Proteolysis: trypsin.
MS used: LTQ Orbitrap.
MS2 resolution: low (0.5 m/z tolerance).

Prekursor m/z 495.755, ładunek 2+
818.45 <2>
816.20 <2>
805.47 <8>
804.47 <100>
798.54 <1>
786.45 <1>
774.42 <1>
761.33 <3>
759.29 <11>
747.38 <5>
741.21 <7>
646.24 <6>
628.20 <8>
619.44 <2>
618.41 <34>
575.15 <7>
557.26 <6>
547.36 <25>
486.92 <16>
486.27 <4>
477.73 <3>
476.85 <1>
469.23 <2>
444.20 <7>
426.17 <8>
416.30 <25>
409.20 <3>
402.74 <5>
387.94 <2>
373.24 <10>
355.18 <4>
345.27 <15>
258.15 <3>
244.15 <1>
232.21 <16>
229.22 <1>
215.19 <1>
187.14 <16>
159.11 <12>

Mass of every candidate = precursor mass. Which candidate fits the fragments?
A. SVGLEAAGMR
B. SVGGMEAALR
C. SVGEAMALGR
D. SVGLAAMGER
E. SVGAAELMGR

C, SVGEAMALGR.

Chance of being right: 0.99
Peak assignments:
804.47,y8+
618.41,y6+
547.36,y5+
416.30,y4+
187.14,b2+
486.92,prec-H2O++
232.21,y2+
345.27,y3+
159.11,a2+
759.29,b8+
373.24,b4+
426.17,b5-H2O+
805.47,y8+ isotope
628.20,b7-H2O+
575.15,b6+
444.20,b5+
646.24,b7+
557.26,b6-H2O+
747.38,y7+
402.74,y8++
355.18,b4-H2O+
619.44,y6+ isotope
244.15,b3+
786.45,y8-H2O+